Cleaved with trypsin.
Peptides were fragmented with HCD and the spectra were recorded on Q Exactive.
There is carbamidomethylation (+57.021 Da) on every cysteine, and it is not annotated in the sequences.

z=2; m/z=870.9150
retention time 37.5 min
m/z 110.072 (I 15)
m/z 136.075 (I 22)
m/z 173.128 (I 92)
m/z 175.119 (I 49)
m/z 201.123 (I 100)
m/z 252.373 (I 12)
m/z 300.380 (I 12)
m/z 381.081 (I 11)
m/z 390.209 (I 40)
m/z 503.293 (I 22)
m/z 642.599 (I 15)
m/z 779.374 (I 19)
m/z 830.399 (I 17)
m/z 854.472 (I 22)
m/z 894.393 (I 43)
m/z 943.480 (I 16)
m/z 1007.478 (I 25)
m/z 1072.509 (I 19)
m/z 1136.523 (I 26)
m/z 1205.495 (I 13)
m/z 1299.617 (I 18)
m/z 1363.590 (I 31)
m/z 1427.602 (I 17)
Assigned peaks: {"175.119": "y1 +R", "390.209": "y3 +SQ", "503.293": "y4 +L", "779.374": "y6 +EM[Oxidation]", "894.393": "y7 +D", "1007.478": "y8 +L", "1136.523": "y9 +E", "1427.602": "y12 +GSM[Oxidation]", "201.123": "b2 +TV", "830.399": "y7-CH4SO", "943.480": "y8-CH4SO", "173.128": "a2"}
Best hit: TVLGSM[Oxidation]ELDEM[Oxidation]LSQR - very strong
Error: +4.9 ppm
Explained intensity: 71%
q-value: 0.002
Precursor neutral mass: 1739.815 Da
Stretches of unproven order: T1-V2, G4-M6, E10-M11, S13-Q14